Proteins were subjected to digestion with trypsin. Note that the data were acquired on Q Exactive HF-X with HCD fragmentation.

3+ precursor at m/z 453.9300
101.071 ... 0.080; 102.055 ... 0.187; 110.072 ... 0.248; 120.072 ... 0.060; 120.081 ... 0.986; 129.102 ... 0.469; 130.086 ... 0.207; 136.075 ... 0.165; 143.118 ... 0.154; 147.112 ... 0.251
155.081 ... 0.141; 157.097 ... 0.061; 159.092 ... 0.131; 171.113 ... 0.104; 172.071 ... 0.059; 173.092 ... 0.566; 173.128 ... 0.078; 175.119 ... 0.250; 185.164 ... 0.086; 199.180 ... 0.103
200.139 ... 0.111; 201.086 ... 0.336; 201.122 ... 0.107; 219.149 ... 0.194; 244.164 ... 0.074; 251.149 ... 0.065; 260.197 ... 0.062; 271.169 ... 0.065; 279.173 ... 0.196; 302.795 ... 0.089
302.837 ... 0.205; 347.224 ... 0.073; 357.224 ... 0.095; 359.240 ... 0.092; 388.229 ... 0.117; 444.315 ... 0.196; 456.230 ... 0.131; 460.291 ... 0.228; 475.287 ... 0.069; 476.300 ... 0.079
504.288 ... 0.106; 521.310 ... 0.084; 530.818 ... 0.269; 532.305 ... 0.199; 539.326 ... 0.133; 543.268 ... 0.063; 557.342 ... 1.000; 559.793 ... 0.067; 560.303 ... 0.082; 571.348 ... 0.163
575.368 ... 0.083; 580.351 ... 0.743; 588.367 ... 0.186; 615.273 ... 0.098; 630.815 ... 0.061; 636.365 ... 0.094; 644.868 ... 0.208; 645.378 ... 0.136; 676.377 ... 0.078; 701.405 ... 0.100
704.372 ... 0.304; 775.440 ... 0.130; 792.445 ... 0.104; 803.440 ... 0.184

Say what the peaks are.
| m/z | ion |
|---|---|
| 175.119 | y1 +R |
| 359.240 | y3 +AL |
| 460.291 | y4 +T |
| 557.342 | y5 +P |
| 279.173 | y5^2 |
| 530.818 | y9^2 |
| 580.351 | y10^2 +V |
| 644.868 | y11^2 +E |
| 201.086 | b2 +AE |
| 704.372 | b6 |
| 803.440 | b7 +V |
| 539.326 | y5-18 |
| 571.348 | y10-18^2 |
| 173.092 | a2 |
| 676.377 | a6 |
| 775.440 | a7 |
| 173.128 | int(VT-28) |
| 201.122 | int(VT) |
| 357.224 | int(VTR) |
| 102.055 | immonium E |
| 120.081 | immonium F |

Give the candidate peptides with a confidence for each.
AEVTRFVPTALR
Confidence: high, 99%

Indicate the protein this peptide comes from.
WW domain-binding protein 11 (Wbp11, Q923D5), residues 573 to 584.

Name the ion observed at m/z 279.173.
Peak m/z 279.173 -> y5^2: the last 5 residues (PTALR), charge 2+.

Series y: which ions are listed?
y1, y3, y4, y5, y9, y10 and y11.